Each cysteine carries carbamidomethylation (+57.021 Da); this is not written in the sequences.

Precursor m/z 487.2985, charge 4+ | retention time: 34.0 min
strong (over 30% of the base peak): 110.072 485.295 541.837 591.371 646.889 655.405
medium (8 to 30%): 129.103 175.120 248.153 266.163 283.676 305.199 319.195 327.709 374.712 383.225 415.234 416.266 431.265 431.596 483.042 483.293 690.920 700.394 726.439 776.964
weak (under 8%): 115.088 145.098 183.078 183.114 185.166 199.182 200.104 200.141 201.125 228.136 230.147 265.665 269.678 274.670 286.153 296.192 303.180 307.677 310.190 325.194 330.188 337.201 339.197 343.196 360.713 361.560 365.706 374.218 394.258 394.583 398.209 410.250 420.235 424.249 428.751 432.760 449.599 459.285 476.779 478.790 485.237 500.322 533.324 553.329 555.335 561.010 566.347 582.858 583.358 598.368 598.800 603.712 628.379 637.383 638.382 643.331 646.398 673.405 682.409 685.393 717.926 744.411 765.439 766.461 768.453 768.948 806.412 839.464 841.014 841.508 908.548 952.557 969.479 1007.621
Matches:
#1 HKKTAAQVLIRFHIQR (0.99)
Elemental formula: C88H148N30O20
Monoisotopic mass: 1945.1486 Da
Error: +8.4 ppm
Matched intensity: 72%
Backbone bonds with an ion: 15 of 15
Species: Homo sapiens
Measured neutral mass: 1945.165 Da
Stretches of unproven order: none
Identified fragments:
- 110.072: Imm-H
- 175.120: y1
- 200.104: int(AQ)
- 200.141: int(QV-28)
- 228.136: int(QV)
- 266.163: b2
- 274.670: b5-18^2
- 283.676: b5^2
- 286.153: y2-17
- 303.180: y2
- 310.190: b6-18^2
- 319.195: b6^2
- 361.560: y8^3
- 374.218: b7-18^2
- 374.712: b7-17^2
- 383.225: b7^2
- 394.258: b3
- 394.583: y9^3
- 416.266: y3
- 420.235: y6-17^2
- 424.249: b8-17^2
- 428.751: y6^2
- 432.760: b8^2
- 476.779: y7-17^2
- 483.042: p-17^4
- 483.293: p-17^4 iso1
- 485.295: y7^2
- 533.324: y8-17^2
- 541.837: y8^2
- 553.329: y4
- 561.010: y14^3
- 566.347: b5
- 582.858: y9-17^2
- 583.358: y9-17^2 iso1
- 591.371: y9^2
- 603.712: y15^3
- 637.383: b6
- 646.889: y10-17^2
- 655.405: y10^2
- 682.409: y11-17^2
- 690.920: y11^2
- 700.394: y5
- 717.926: y12-17^2
- 726.439: y12^2
- 765.439: b7
- 768.453: y13-17^2
- 768.948: y13-17^2 iso1
- 776.964: y13^2
- 839.464: y6-17
- 841.014: y14^2
- 952.557: y7-17

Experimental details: Sample source (organism): Homo sapiens. Protease: trypsin. Fragmented using HCD.